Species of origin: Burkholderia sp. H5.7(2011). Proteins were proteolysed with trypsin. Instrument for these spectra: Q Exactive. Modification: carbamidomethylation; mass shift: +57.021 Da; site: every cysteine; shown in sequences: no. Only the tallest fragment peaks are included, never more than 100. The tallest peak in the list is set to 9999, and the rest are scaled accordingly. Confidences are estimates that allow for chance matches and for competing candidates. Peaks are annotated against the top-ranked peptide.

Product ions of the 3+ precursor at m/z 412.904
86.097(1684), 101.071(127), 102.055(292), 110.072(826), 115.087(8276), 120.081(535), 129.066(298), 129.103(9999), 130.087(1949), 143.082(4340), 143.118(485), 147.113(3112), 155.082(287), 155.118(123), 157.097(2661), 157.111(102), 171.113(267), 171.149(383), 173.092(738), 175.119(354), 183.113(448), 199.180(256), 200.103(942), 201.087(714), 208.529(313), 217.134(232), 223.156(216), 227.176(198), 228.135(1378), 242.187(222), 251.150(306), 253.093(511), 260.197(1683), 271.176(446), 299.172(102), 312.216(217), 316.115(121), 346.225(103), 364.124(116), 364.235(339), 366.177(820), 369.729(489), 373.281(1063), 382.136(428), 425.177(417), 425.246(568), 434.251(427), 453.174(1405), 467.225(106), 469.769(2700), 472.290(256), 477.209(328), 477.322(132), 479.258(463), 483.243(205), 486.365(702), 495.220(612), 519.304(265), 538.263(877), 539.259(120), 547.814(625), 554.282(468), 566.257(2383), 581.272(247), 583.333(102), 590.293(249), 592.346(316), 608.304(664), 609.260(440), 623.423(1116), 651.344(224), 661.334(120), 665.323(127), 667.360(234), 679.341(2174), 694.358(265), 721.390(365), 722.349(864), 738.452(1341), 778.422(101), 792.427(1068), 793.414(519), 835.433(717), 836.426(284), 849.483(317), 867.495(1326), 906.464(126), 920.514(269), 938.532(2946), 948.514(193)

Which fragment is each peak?
ion	m/z
y1 +K	147.11
y2 +L	260.20
y3 +I	373.28
y4 +I	486.37
y5 +H	623.42
y5++	312.22
y6 +D	738.45
y6++	369.73
y7 +E	867.50
y7++	434.25
y8 +A	938.53
y8++	469.77
y9++ +V	519.30
y10++ +G	547.81
y11++ +A	583.33
b2 +AA	143.08
b3 +G	200.10
b4 +V	299.17
y1-H2O	129.10
y1-NH3	130.09
y2-H2O	242.19
y7-H2O	849.48
y7-H2O++	425.25
y8-H2O	920.51
a2	115.09
a4	271.18
int. AG-CO	101.07
int. AG	129.07
int. VA-CO	143.12
int. GV	157.10
int. VA	171.11
int. AE-CO	173.09
int. II-CO	199.18
int. AE	201.09
int. HI-CO	223.16
int. II	227.18
int. AGV	228.14
int. HI	251.15
int. DH	253.09
int. AED	316.12
int. EDH-H2O	364.12
int. HII	364.24
int. DHI	366.18
int. EDH	382.14
int. AEDH	453.17
int. HIIL	477.32
int. EDHI	495.22
Imm-L/I	86.10
Imm-E	102.06
Imm-H	110.07

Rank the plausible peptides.
  AAGVAEDHIILK | 0.99